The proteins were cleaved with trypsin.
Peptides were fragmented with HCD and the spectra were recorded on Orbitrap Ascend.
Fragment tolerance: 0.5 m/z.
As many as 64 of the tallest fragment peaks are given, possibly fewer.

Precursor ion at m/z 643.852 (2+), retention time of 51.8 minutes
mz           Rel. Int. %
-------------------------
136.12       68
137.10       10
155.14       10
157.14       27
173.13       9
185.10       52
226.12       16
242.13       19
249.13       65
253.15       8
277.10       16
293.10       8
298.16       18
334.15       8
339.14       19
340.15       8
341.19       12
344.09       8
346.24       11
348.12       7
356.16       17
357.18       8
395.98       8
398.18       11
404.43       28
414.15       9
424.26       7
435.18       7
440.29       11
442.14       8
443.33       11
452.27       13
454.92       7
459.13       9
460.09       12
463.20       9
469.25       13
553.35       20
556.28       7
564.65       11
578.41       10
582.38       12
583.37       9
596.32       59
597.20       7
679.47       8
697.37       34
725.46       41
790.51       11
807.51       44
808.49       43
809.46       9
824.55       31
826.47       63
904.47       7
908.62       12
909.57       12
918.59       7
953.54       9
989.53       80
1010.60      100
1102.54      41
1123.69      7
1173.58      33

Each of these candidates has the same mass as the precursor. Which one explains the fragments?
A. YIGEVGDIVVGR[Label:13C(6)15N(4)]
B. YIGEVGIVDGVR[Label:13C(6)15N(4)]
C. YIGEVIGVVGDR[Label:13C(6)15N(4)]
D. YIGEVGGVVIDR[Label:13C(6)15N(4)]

A
b and y ions matched to peaks: 14 for A, 11 for B, 11 for C and 10 for D.

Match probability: 0.99
Peak annotations: 185.10 is y1; 242.13 is y2; 249.13 is a2; 277.10 is b2; 334.15 is b3; 341.19 is y3; 435.18 is a4; 440.29 is y4; 463.20 is b4; 553.35 is y5; 725.46 is y7; 824.55 is y8; 918.59 is a9; 953.54 is y9; 1010.60 is y10; 1102.54 is b11; 1123.69 is y11